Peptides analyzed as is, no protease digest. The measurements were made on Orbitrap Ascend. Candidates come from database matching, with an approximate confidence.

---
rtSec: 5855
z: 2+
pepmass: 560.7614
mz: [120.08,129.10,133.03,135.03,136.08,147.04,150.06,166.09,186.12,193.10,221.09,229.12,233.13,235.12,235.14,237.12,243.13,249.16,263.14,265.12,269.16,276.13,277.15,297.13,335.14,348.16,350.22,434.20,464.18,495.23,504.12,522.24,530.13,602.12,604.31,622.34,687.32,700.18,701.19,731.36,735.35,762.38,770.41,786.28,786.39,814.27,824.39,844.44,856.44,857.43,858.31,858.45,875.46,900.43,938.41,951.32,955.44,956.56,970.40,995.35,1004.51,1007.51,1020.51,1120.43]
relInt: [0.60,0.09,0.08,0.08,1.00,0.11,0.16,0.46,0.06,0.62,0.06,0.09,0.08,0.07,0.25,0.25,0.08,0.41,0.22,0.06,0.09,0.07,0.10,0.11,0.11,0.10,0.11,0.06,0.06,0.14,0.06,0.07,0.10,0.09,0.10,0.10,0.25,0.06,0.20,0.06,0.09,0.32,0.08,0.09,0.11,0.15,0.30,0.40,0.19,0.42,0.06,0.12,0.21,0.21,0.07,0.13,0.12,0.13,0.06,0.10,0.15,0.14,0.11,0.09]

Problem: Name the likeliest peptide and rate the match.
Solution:
1. GYNVKFDMF [high, 99%]

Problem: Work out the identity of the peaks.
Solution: {"136.08": "imm(Y)", "193.10": "a2", "120.08": "imm(F)", "166.09": "y1", "824.39": "b7", "687.32": "y5", "900.43": "y7", "955.44": "b8", "335.14": "b3", "786.39": "y6", "297.13": "y2", "938.41": "b8-NH3", "522.24": "internal KFDM", "434.20": "b4", "221.09": "b2"}

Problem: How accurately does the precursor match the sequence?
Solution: Referenced to the computed m/z of 560.7602, the error is +2.1 ppm.

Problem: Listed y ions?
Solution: y1, y2, y5, y6 and y7.

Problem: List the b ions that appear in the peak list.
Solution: b2, b3, b4, b7 and b8.

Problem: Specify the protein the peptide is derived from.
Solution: Phospholipid hydroperoxide glutathione peroxidase GPX4 (GPX4, P36969), residues 122 to 130.